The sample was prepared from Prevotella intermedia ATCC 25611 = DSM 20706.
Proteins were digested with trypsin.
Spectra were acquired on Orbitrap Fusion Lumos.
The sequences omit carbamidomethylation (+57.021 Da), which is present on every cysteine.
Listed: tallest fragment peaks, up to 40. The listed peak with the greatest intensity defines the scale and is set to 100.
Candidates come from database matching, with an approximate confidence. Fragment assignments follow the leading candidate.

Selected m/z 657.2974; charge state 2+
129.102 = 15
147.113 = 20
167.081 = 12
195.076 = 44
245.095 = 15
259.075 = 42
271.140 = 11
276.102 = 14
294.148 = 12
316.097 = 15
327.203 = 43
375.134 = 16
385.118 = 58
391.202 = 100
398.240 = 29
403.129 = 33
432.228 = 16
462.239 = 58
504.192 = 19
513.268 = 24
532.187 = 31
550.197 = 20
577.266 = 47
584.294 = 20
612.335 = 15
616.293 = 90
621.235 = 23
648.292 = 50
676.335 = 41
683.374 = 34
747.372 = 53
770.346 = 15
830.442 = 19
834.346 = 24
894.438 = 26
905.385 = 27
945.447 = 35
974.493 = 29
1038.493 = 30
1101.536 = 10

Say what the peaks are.
y1 +K 147.11, y2 +M(+15.99) 294.15, y3 +P 391.20, y4 +A 462.24, y5 +D 577.27, y6 +V 676.34, y7 +A 747.37, y8 +F 894.44, y10 +GS 1038.49, b2 +QM(+15.99) 276.10, y1-H2O 129.10, y3-CH4SO 327.20, y4-CH4SO 398.24, y5-CH4SO 513.27, y6-CH4SO 612.34, y7-CH4SO 683.37, y8-CH4SO 830.44, y10-CH4SO 974.49, b2-NH3 259.08, b3-NH3 316.10, b4-NH3 403.13, b5-NH3 550.20, b6-NH3 621.24, b8-H2O 834.35, b9-H2O 905.39, precursor-H2O^2+ 648.29, PM(+15.99) internal 245.10

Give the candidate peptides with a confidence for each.
QM(+15.99)GSFAVDAPM(+15.99)K (99%)
Probably co-isolated: VNGVGDVQNPGMK [z=2] - b3 271.14, y4 432.23, y9 945.45, y11 1101.54